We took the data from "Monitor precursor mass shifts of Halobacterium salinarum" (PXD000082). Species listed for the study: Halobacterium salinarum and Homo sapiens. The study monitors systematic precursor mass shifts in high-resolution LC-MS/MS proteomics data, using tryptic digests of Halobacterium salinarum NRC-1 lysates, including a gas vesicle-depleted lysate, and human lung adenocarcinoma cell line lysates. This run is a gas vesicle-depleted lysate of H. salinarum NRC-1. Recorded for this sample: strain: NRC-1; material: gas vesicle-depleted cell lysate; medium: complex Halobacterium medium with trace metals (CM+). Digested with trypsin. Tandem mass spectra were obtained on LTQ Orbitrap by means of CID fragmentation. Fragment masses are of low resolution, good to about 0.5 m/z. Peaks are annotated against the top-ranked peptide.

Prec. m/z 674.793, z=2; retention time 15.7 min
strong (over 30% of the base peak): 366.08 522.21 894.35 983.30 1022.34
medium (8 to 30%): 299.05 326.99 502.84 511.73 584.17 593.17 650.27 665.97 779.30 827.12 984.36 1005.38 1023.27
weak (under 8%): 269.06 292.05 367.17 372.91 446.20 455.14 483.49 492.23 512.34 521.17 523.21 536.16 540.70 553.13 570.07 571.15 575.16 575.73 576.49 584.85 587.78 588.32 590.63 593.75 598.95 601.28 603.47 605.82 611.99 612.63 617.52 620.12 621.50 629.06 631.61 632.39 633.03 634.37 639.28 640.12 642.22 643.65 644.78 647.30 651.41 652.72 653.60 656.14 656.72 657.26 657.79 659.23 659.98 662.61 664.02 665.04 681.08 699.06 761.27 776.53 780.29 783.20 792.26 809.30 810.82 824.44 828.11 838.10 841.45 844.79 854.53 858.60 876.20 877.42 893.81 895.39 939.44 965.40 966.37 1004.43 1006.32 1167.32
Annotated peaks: [(269.06, "y2"), (299.05, "a2"), (326.99, "b2"), (366.08, "y3"), (367.17, "y3 M+1"), (455.14, "b3"), (502.84, "y8-H2O 2+"), (511.73, "y8 2+"), (522.21, "y4"), (523.21, "y4 M+1"), (570.07, "b4"), (571.15, "b4 M+1"), (584.17, "b9 2+ or y9-H2O 2+"), (593.17, "y9 2+"), (650.27, "y5"), (651.41, "y5 M+1"), (665.97, "p-H2O 2+"), (761.27, "y6-H2O"), (779.30, "y6"), (780.29, "y6 M+1"), (809.30, "b6-H2O"), (827.12, "b6"), (828.11, "b6 M+1"), (894.35, "y7"), (895.39, "y7 M+1"), (965.40, "b7-H2O"), (966.37, "b7-NH3"), (983.30, "b7"), (984.36, "b7 M+1"), (1004.43, "y8-H2O"), (1005.38, "y8-NH3"), (1006.32, "y8-NH3 M+1"), (1022.34, "y8"), (1023.27, "y8 M+1")]
Candidate: YYQDEQRPSY
Probability: 99%
Runners-up: none
Calculated mass: 1347.5731 Da
Bonds covered: 8 of 9
Neutral mass: 1347.571 Da
Order not fixed by the main ion series: S9-Y10